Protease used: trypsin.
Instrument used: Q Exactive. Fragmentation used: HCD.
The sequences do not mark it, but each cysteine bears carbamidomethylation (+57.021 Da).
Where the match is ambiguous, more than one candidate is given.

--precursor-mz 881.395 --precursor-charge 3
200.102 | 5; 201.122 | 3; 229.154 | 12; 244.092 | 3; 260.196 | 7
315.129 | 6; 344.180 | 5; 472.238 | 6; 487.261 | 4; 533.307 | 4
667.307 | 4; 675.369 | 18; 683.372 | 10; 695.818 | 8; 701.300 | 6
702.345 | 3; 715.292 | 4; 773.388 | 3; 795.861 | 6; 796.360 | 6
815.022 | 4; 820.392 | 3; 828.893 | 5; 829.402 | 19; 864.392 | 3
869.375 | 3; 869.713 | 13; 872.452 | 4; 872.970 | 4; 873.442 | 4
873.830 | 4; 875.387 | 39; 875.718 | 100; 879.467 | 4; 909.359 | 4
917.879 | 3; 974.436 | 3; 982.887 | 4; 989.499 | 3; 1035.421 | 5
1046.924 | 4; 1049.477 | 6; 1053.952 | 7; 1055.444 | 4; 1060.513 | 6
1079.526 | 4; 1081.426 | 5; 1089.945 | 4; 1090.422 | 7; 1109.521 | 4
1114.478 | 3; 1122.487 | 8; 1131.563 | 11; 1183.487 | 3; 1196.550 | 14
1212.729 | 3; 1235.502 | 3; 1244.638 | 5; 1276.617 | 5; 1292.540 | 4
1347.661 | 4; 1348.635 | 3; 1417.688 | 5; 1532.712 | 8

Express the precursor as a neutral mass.
A neutral mass of 2641.163 Da follows from (m/z − 1.00728) × 3.

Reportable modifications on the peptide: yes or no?
No modifications to list.

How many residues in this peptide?
23 residues in total.

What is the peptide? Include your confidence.
1) QAAQHCLQDAEGHSDDAFQSWLK	99%

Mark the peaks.
260.196  y(2)+
533.307  y(4)+
879.467  y(7)+
1109.521  y(9)+
1196.550  y(10)+
667.307  y(11)++
695.818  y(12)++
795.861  y(14)++
1053.952  y(18)++
1122.487  y(19)++
815.022  y(21)+++
200.102  b(2)+
917.879  b(17)++
1055.444  b(19)++
1035.421  b(9)-NH3+
1235.502  b(11)-NH3+
1292.540  b(12)-NH3+
715.292  b(13)-NH3++
873.830  b(16)-NH3++
909.359  b(17)-NH3++
982.887  b(18)-NH3++
1046.924  b(19)-NH3++
1089.945  b(20)-H2O++
1090.422  b(20)-NH3++
1183.487  b(21)-NH3++
875.387  precursor-H2O+++
875.718  precursor-NH3+++
244.092  internal QD
315.129  internal QDA
796.360  y(14)++ M+1